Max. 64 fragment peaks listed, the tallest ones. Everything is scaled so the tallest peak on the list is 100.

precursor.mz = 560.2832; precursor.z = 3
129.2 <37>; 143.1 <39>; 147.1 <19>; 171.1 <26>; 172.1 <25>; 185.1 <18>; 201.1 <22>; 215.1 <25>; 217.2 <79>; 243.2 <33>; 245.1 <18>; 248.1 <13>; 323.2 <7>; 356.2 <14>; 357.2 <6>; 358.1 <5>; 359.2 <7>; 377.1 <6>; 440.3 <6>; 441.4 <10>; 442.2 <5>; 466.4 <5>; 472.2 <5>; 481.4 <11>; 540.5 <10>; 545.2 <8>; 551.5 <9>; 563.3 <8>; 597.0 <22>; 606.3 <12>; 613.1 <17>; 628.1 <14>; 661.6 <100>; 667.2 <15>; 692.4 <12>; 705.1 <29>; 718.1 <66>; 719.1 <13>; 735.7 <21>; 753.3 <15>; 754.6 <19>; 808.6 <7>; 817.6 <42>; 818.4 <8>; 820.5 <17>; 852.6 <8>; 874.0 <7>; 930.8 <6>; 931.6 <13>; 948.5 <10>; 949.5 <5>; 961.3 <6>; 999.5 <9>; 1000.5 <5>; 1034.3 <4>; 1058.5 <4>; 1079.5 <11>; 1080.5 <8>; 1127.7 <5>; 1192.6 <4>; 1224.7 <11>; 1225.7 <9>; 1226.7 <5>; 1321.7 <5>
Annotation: 129.2: y1-18; 147.1: y1; 217.2: a2; 245.1: b2; 248.1: y2; 359.2: y3-18; 377.1: y3; 441.4: y11^3; 540.5: y9^2; 545.2: y5-18; 563.3: y5; 597.0: y10^2; 661.6: y11^2; 692.4: y6; 718.1: y12^2; 820.5: y7; 948.5: y8; 949.5: y8 13C; 1079.5: y9; 1080.5: y9 13C; 1192.6: y10; 1321.7: y11
Assignment: MILEIMQKEADETK, confident, 99%
PTMs: none
Molecular formula: C71H123N17O25S2
Theoretical neutral mass: 1677.8317 Da
Bonds covered: 11 of 13
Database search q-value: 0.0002
Species: Mus musculus

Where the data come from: Taxon: Mus musculus. Sample details: strain: TX1072 female embryonic stem cell line or derived clone; material: embryonic stem cell nuclear extract; extract: anti-FLAG immunoprecipitation, on-bead digest. Proteins were cut into peptides with trypsin. Precursors were fragmented using HCD; instrument: Orbitrap Fusion. Fragment m/z values are accurate only to about 0.5.